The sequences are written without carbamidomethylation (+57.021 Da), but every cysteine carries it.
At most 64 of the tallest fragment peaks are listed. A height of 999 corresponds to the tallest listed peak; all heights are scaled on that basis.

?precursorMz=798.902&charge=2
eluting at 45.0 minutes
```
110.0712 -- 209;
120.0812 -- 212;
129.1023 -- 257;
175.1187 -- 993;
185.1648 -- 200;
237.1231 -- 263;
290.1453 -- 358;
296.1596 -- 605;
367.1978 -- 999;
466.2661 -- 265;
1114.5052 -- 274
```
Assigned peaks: y1 +R 175.1187 | y2 +D 290.1453 | b3 +(-17.03)-QAL 296.1596 | b4 +A 367.1978 | b5 +V 466.2661 | y9-NH3 1114.5052
Suggested sequence: (-17.03)-QALAVVAEQEREDR (prob. 0.90)
Modified residues: cyclisation to pyroglutamate on the N-terminus; Theoretical neutral mass: 1595.7903 Da; Intensity explained: 75%; Bond coverage: 5 of 13; From protein: Tumor necrosis factor alpha-induced protein 2 (TNFAIP2, Q03169); Protein positions: 153-166; Taxon: Homo sapiens

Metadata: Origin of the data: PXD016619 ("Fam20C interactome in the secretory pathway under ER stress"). Species: Homo sapiens. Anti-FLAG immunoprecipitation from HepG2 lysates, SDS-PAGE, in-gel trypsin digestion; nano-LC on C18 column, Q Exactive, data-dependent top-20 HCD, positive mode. For digestion, trypsin was used. Setup: Q Exactive, HCD.